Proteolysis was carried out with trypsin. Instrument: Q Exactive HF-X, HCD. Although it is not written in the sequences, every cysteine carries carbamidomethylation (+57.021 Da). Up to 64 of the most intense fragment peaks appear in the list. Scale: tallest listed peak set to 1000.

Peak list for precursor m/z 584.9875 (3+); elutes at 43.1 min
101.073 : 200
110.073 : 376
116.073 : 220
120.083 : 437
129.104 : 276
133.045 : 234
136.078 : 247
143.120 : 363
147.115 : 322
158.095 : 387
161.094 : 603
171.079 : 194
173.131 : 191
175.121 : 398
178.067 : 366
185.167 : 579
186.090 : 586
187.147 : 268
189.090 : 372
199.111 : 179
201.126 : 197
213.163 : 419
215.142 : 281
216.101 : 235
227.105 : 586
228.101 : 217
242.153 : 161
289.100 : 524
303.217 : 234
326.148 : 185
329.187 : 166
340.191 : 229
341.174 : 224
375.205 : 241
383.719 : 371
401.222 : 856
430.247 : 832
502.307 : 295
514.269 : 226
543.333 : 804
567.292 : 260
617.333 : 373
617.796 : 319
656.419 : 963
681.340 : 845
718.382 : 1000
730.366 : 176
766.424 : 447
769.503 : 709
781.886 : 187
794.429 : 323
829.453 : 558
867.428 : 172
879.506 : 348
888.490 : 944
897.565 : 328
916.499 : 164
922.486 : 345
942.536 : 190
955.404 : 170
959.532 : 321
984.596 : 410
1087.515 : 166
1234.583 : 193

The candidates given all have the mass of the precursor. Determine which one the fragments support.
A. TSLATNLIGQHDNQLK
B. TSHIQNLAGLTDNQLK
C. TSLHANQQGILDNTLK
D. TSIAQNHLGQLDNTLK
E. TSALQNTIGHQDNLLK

B. b and y ions that find a matching peak: 4 for A, 13 for B, 2 for C, 4 for D and 4 for E.

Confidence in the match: 0.99
Matched peaks: 147.115: y1; 502.307: y4; 617.333: y5; 718.382: y6; 888.490: y8; 959.532: y9; 189.090: b2; 326.148: b3; 567.292: b5; 681.340: b6; 341.174: b6++; 794.429: b7; 922.486: b9; 129.104: y1-H2O; 171.079: b2-H2O; 161.094: a2; 242.153: internal LAG; 101.073: imm. Q; 110.073: imm. H